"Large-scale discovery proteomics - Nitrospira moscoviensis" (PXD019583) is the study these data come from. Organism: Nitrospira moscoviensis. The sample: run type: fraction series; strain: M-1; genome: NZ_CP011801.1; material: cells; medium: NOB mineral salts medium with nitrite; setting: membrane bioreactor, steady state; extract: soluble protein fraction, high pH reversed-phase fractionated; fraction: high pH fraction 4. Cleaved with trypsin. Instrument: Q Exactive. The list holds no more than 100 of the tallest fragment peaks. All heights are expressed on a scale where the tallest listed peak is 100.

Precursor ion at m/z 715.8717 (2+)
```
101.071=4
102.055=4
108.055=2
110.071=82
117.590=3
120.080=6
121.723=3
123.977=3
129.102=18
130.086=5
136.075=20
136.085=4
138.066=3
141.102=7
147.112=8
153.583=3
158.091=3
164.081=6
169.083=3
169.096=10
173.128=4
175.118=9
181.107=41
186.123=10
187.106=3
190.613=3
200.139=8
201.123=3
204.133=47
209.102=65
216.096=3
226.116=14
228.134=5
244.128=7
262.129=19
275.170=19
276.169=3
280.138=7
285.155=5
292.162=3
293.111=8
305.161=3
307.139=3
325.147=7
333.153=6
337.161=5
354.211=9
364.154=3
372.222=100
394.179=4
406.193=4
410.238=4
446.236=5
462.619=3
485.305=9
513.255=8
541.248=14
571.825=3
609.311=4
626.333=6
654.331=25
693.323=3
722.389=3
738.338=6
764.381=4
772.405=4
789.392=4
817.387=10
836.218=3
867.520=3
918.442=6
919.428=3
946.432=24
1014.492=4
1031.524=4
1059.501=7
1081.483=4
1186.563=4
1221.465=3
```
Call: HAAGGFIYEIPAGK
Assignment confidence: near certain
Molecular formula: C67H99N17O18 | Monoisotopic mass: 1429.7354 Da | Precursor mass error: -4.6 ppm | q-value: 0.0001 | Protein match: GDP-mannose pyrophosphatase (nudF, A0A0K2G6W8) | Location: 56-69 | Order not shown by the fragments: H1-A2
Peak assignments: 102.06 (Imm-E), 110.07 (Imm-H), 120.08 (Imm-F), 129.10 (y1-H2O+), 130.09 (y1-NH3+), 136.08 (Imm-Y), 141.10 (int PA-CO), 147.11 (y1+), 169.10 (int PA), 181.11 (a2+), 186.12 (y2-H2O+), 187.11 (y2-NH3+), 204.13 (y2+), 209.10 (b2+), 226.12 (int PAG), 262.13 (b3-H2O+), 275.17 (y3+), 280.14 (b3+), 293.11 (int YE), 333.15 (int AGGF), 337.16 (b4+), 354.21 (y4-H2O+), 372.22 (y4+), 394.18 (b5+), 406.19 (int IYE), 485.31 (y5+), 513.26 (a6+), 541.25 (b6+), 626.33 (a7+), 654.33 (b7+), 817.39 (b8+), 918.44 (a9+), 946.43 (b9+)